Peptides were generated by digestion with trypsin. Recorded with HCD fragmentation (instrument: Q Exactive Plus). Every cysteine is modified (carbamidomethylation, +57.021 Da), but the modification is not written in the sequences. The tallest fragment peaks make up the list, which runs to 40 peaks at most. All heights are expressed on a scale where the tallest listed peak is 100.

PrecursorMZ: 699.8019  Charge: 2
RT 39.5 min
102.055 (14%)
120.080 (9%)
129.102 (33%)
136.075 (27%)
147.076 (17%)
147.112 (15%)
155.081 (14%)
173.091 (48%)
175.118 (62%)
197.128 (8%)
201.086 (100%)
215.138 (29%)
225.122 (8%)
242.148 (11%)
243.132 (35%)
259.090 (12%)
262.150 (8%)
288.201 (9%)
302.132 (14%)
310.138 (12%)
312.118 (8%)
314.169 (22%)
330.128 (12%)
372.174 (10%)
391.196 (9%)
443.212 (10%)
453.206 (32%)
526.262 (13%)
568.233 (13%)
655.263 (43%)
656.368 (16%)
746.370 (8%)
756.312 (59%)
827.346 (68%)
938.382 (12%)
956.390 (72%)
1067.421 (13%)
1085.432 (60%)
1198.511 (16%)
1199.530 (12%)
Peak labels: b2 = 201.086, y8 = 956.390, y7 = 827.346, y1 = 175.118, y9 = 1085.432, y6 = 756.312, a2 = 173.091, y5 = 655.263, int. Q[Deamidated]I = 243.132, y3 = 453.206, int. Q[Deamidated]I-CO = 215.138, imm Y = 136.075, b3 = 314.169, y10 = 1198.511, imm E = 102.055, int. EAT = 302.132, y4 = 568.233, y9-H2O = 1067.421, y8-H2O = 938.382, int. EE = 259.090, int. EEA = 330.128, int. Q[Deamidated]IE = 372.174, b4 = 443.212, int. EEA-H2O = 312.118
Rank 1: AQ[Deamidated]IEEATSDYDR - almost certain
PTMs: deamidation on Q2; Chemical formula: C57H87N15O26; Monoisotopic mass: 1397.5947 Da; Error: -3.9 ppm; Explained intensity: 80%; Bond coverage: 9 of 11